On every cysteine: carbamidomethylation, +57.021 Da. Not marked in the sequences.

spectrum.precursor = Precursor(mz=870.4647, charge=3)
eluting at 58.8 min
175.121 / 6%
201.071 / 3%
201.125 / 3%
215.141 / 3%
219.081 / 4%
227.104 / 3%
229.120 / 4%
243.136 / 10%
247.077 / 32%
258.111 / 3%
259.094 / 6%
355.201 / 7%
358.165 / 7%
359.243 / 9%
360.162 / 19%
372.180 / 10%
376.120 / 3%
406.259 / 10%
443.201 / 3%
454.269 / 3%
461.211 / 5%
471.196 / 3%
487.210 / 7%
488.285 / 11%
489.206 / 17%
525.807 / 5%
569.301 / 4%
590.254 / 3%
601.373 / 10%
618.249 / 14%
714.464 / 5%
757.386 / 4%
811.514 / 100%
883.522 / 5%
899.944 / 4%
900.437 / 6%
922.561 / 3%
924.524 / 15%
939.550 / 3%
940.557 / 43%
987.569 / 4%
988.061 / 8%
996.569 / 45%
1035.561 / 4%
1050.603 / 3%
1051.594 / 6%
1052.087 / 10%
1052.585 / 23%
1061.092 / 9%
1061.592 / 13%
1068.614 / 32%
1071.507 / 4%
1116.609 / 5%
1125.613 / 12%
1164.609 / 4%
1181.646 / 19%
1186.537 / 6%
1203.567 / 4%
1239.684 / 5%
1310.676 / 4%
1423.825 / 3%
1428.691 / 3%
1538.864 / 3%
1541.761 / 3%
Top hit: MDLEEPEKVDKLQ(deam)ELPLEALRL (low); alternatively MDLEEPEKVDKLQ(deam)EPLLEALRL (very low)
The order of two neighbouring residues is in doubt.
Precursor neutral mass: 2608.372 Da
Fragment ions (top candidate): 811.514 y(7); 996.569 y(17)^2+; 247.077 b(2); 1052.585 y(18)-NH3^2+; 360.162 b(3); 489.206 b(4); 618.249 b(5); 1061.592 y(18)^2+ iso1; 1125.613 y(19)^2+; 406.259 y(7)^2+; 372.180 internal LEE; 243.136 internal LE; 1052.087 y(18)-H2O^2+; 601.373 y(5); 1061.092 y(18)^2+; 988.061 y(17)-NH3^2+; 358.165 internal DLE; 355.201 internal PEK; 487.210 internal DLEE; 1186.537 b(10); 259.094 internal EE; 461.211 a(4); 714.464 y(6); 1239.684 y(21)^2+; 1116.609 y(19)-H2O^2+; 883.522 y(15)^2+; 229.120 internal DL; 987.569 y(17)-H2O^2+; 899.944 b(15)^2+; 219.081 a(2); 1071.507 b(9); 569.301 internal PEKVD; 939.550 y(16)-NH3^2+; 1538.864 y(13); 454.269 internal PEKV; 227.104 internal EP; 1423.825 y(12); 215.141 internal LE-CO; 590.254 a(5); 201.125 internal DL-CO; 471.196 b(4)-H2O

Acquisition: Source organism: Homo sapiens. MS/MS fragmentation: HCD.